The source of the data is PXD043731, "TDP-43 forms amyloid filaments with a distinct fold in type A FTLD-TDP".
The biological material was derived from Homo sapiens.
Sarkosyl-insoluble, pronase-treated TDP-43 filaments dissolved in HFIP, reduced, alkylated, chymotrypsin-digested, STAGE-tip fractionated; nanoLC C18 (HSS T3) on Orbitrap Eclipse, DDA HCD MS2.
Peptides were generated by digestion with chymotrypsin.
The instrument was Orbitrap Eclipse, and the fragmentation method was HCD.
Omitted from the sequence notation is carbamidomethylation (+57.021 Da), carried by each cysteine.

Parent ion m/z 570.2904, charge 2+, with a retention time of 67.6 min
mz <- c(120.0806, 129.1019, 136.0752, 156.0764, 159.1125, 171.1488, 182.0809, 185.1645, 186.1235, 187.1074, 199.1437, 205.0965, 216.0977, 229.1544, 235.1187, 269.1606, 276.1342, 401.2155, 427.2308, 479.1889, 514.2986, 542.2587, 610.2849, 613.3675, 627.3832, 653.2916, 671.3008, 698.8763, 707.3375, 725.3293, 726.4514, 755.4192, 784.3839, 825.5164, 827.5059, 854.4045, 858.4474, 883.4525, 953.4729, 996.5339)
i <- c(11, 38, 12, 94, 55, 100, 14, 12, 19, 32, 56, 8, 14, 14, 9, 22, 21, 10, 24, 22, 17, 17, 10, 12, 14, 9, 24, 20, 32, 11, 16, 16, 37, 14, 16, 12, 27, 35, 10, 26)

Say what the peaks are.
159.11 is a2; 707.34 is y6; 187.11 is b2; 229.15 is y2; 854.40 is y7; 120.08 is immonium F; 610.28 is y5; 953.47 is y8

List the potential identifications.
SVVFPHDEPL
P(correct): 99%

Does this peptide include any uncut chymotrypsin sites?
None present.

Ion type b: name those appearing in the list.
b2.